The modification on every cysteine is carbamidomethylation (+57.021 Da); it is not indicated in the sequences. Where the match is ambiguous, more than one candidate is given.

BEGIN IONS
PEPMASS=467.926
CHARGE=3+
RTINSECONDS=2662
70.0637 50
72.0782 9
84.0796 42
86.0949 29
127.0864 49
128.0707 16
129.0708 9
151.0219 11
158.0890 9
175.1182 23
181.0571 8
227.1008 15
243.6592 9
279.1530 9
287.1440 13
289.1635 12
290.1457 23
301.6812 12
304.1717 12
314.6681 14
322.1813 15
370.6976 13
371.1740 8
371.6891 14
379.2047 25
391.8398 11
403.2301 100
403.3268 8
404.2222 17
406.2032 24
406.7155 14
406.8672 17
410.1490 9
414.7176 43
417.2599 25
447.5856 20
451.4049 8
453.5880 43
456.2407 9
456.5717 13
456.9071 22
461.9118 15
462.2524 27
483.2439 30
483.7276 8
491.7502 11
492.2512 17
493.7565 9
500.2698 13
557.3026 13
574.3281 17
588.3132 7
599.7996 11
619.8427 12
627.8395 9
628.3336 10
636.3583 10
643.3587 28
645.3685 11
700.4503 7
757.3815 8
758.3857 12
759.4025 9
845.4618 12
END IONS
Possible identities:
1. FRLPENAK(+43.01)IDR (good)
Calculated monoisotopic mass: 1400.7524 Da | Backbone bonds with an ion: 9 of 10 | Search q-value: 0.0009 | Protein: SHSP domain-containing protein (L484_006034, W9QP55) | Protein positions: 122-132
Fragment assignments:
175.12 → y1
290.15 → y2
403.23 → y3
574.33 → y4
645.37 → y5
759.40 → y6
627.84 → y10 2+
304.17 → b2
417.26 → b3
643.36 → b5
322.18 → b5 2+
379.20 → b6 2+
414.72 → b7 2+
500.27 → b8 2+
557.30 → y4-NH3
279.15 → y4-NH3 2+
628.33 → y5-NH3
314.67 → y5-NH3 2+
371.69 → y6-NH3 2+
406.20 → b7-NH3 2+
491.75 → b8-NH3 2+
462.25 → prec-NH3 3+
227.10 → internal PE
70.06 → immonium P
86.09 → immonium L/I

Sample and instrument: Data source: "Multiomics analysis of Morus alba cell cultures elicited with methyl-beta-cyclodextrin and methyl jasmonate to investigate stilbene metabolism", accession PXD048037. The sample comes from Morus alba. Sample details: material: suspension culture cells; extract: total protein, phenol extraction, tryptic digest. Protease used: trypsin. MS instrument: 6550 iFunnel Q-TOF LC/MS | fragmentation: CID.